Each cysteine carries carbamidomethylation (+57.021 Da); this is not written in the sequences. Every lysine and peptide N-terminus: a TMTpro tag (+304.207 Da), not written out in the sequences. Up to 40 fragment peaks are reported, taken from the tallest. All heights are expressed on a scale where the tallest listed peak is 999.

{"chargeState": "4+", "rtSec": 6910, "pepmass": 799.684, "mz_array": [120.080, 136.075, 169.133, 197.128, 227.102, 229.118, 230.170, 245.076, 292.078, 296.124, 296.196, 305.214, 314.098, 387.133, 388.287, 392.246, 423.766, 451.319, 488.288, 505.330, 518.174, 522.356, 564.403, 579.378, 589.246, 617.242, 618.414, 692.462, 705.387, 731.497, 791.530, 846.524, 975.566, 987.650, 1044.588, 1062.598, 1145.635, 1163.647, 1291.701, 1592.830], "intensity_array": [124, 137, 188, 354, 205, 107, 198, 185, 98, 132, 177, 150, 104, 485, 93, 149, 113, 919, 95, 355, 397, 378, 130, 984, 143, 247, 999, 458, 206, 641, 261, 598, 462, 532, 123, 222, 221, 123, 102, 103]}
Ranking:
- SILIDESTQATEPECMVPVVLGAK - 99%
Elemental formula: C127[13C]14H237N29[15N]4O45S2 | Calculated monoisotopic mass: 3194.7064 Da | Intensity explained: 87% | Bond coverage: 16 of 23 | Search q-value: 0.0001 | Organism: Mus musculus | Residues the ladder does not order: A10-E12, P13-V17, P18-V19
Marked peaks: 169.133 (internal VP-CO), 197.128 (internal VP), 227.102 (internal EP), 229.118 (internal ID), 245.076 (internal DE), 292.078 (internal CM), 296.196 (internal VPV), 305.214 (cleaved tag), 387.133 (internal PEC), 392.246 (b1+), 451.319 (y1+), 505.330 (b2+), 518.174 (internal PECM), 522.356 (y2+), 579.378 (y3+), 617.242 (internal PECMV), 618.414 (b3+), 692.462 (y4+), 731.497 (b4+), 791.530 (y5+), 846.524 (b5+), 975.566 (b6+), 987.650 (y7+), 1044.588 (b7-H2O+), 1062.598 (b7+), 1145.635 (b8-H2O+), 1163.647 (b8+), 1291.701 (b9+), 1592.830 (b12+)

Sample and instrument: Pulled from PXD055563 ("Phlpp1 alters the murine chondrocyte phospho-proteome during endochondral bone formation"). Organism(s): Mus musculus. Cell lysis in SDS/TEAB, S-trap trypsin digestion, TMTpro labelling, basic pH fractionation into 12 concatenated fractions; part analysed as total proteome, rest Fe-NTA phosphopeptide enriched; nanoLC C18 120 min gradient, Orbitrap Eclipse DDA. The sample: material: chondrocytes; extract: total protein (unenriched); fraction: 04. The protease here was trypsin.